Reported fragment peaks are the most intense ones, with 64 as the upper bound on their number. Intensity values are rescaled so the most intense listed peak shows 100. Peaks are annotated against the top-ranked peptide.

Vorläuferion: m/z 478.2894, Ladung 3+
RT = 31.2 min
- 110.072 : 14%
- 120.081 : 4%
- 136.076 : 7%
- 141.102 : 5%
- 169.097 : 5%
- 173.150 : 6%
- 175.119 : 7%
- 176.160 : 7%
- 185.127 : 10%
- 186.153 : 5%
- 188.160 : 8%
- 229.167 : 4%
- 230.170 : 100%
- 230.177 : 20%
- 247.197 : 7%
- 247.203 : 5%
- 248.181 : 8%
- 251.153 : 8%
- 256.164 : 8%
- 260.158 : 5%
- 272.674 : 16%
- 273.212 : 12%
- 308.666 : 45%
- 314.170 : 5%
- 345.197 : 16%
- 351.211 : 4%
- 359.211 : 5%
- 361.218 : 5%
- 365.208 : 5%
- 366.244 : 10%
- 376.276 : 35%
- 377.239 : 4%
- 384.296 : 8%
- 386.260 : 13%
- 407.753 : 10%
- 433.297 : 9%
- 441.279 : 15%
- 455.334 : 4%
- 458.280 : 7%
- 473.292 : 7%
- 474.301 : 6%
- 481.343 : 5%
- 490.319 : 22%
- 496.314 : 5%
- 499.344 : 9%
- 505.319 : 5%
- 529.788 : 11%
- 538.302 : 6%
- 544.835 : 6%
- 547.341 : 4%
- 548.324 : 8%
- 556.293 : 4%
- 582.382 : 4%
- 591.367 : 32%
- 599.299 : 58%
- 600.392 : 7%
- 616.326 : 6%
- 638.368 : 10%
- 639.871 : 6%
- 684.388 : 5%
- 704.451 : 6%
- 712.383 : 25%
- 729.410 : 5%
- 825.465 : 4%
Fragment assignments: 376.276 y1 | 490.319 y2 | 591.367 y3 | 704.451 y4 | 544.835 y7^2+ | 345.197 b1 | 251.153 b2^2+ | 616.326 b3 | 308.666 b3^2+ | 729.410 b4 | 365.208 b4^2+ | 473.292 y2-NH3 | 599.299 b3-NH3 | 712.383 b4-NH3 | 825.465 b5-NH3 | 230.170 cleaved tag
Putative peptide: (tmt)-DRDLITNK(tmt) (confidence 0.99)
PTMs: a TMT 6/10/11-plex tag on the N-terminus and a TMT 6/10/11-plex tag on K8
Calculated monoisotopic mass: 1431.8451 Da
Share of listed intensity explained: 52%
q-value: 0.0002
Protein: Nuclear autoantigen Sp-100 (SP100, P23497)
Order not shown by the fragments: none

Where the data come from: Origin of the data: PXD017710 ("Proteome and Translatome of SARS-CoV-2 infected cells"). This sample is of Homo sapiens origin. Sample details: run type: fraction series; material: cells; fraction: 4. Digestion was done with trypsin. Precursors were fragmented using HCD; instrument: Q Exactive HF.